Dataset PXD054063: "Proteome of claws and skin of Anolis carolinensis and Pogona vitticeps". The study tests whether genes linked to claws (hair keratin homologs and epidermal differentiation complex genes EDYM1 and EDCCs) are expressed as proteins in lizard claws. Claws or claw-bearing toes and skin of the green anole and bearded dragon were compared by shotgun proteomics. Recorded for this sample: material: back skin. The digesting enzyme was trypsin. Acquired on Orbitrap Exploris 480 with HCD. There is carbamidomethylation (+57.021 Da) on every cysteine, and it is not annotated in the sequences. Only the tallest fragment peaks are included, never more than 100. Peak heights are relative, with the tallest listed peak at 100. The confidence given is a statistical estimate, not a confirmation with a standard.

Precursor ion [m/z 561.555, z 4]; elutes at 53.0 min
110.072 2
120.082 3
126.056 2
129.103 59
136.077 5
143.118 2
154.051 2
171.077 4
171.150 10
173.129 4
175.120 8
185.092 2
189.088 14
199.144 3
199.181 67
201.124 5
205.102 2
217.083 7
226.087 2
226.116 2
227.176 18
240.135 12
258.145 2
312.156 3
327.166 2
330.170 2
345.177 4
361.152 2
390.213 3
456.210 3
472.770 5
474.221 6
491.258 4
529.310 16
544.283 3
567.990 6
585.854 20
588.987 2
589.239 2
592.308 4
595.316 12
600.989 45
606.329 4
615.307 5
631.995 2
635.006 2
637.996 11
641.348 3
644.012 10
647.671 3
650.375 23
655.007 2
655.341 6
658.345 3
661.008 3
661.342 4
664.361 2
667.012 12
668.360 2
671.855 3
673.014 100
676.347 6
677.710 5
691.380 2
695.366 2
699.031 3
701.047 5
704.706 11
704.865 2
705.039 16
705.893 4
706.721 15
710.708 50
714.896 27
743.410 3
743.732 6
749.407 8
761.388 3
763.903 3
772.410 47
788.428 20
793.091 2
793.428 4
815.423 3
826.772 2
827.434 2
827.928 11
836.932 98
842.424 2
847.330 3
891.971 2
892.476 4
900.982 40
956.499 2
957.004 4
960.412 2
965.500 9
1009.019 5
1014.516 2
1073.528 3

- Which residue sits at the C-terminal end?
  Arginine [R].

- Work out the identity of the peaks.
  y1: 175.120
y3: 390.213
y4: 491.258
y5: 592.308
y6: 691.380
y7: 788.428
y8 2+: 472.770
y9 2+: 529.310
y10 2+: 585.854
y11 2+: 650.375
y12 2+: 714.896
y13 2+: 772.410
y14 2+: 836.932
y15 2+: 900.982
y15 3+: 600.989
y16 2+: 965.500
y17 2+: 1009.019
y17 3+: 673.014
y18 3+: 710.708
b2: 227.176
b7: 815.423
y12-H2O 2+: 705.893
y13-NH3 2+: 763.903
y14-H2O 2+: 827.928
y15-H2O 2+: 891.971
y15-NH3 2+: 892.476
y16-H2O 2+: 956.499
a2: 199.181
internal TS-H2O: 171.077
internal LS-CO: 173.129
internal TS: 189.088
internal LS: 201.124
internal SE: 217.083
internal EK-H2O: 240.135
internal EK: 258.145
internal LSE-H2O: 312.156
internal SEK-H2O: 327.166
internal LSE: 330.170
internal SEK: 345.177
internal SEKE: 474.221
y16-H2O 2+ M+1: 957.004

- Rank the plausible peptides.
  ILSEKEDEELLRPVTTSQR - 99%

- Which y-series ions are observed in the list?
  y1, y3, y4, y5, y6, y7, y8, y9, y10, y11, y12, y13, y14, y15, y16, y17 and y18.

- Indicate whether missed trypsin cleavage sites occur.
  1 (after K5).